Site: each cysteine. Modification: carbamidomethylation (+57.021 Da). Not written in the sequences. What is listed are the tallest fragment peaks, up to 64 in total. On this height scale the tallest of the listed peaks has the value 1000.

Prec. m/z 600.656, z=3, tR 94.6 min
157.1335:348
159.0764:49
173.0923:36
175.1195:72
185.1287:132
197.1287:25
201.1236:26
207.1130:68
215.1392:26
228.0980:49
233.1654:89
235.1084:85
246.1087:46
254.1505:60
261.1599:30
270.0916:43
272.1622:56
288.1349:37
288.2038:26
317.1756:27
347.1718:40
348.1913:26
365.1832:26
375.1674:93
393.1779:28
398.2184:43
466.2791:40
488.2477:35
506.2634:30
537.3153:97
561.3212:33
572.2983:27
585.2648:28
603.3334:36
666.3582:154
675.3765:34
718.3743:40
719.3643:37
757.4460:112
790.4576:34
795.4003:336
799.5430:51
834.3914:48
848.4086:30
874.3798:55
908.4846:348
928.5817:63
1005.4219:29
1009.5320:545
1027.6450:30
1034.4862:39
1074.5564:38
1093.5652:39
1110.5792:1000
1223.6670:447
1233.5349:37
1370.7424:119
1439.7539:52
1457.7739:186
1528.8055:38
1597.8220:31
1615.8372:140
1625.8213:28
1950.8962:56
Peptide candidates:
* ALSASFLTTLEEAYKR: 99%
Modified residues: none
Molecular formula: C81H130N20O26
Theoretical neutral mass: 1798.9465 Da
Backbone bonds with an ion: 13 of 15
Protein: NADH dehydrogenase [ubiquinone] 1 alpha subcomplex subunit 10, mitochondrial (g.27395, A0A1B6FVR3)
Protein positions: 260-275
Peaks accounted for:
157.1335:348 "a2"
159.0764:49 "internal SA"
173.0923:36 "?"
175.1195:72 "y1"
185.1287:132 "b2"
197.1287:25 "internal LT-18"
201.1236:26 "internal LS"
207.1130:68 "internal SF-28"
215.1392:26 "internal LT"
228.0980:49 "internal SAS-18"
233.1654:89 "internal FL-28"
235.1084:85 "internal SF"
246.1087:46 "internal SAS"
254.1505:60 "b3-18"
261.1599:30 "internal FL"
270.0916:43 "?"
272.1622:56 "b3"
288.1349:37 "?"
288.2038:26 "?"
317.1756:27 "?"
347.1718:40 "?"
348.1913:26 "internal SFL"
365.1832:26 "?"
375.1674:93 "?"
393.1779:28 "internal SASF"
398.2184:43 "?"
466.2791:40 "y3"
488.2477:35 "?"
506.2634:30 "?"
537.3153:97 "y4"
561.3212:33 "?"
572.2983:27 "?"
585.2648:28 "?"
603.3334:36 "y10-18^2"
666.3582:154 "y5"
675.3765:34 "?"
718.3743:40 "?"
719.3643:37 "?"
757.4460:112 "?"
790.4576:34 "?"
795.4003:336 "y6"
799.5430:51 "?"
834.3914:48 "?"
848.4086:30 "?"
874.3798:55 "?"
908.4846:348 "y7"
928.5817:63 "?"
1005.4219:29 "?"
1009.5320:545 "y8"
1027.6450:30 "?"
1034.4862:39 "?"
1074.5564:38 "?"
1093.5652:39 "y9-17"
1110.5792:1000 "y9"
1223.6670:447 "y10"
1233.5349:37 "?"
1370.7424:119 "y11"
1439.7539:52 "y12-18"
1457.7739:186 "y12"
1528.8055:38 "y13"
1597.8220:31 "y14-18"
1615.8372:140 "y14"
1625.8213:28 "?"
1950.8962:56 "?"

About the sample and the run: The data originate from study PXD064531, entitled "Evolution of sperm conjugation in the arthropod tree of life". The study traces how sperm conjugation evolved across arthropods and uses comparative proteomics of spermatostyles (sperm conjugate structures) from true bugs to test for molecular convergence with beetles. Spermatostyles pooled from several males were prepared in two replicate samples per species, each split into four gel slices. Recorded for this sample: organism: Cuerna striata; material: spermatostyles (pooled from several males); extract: SDS-PAGE gel slice, in-gel tryptic digest; fraction: gel slice 3. Proteins were subjected to digestion with trypsin. Data were collected on Orbitrap Fusion Lumos.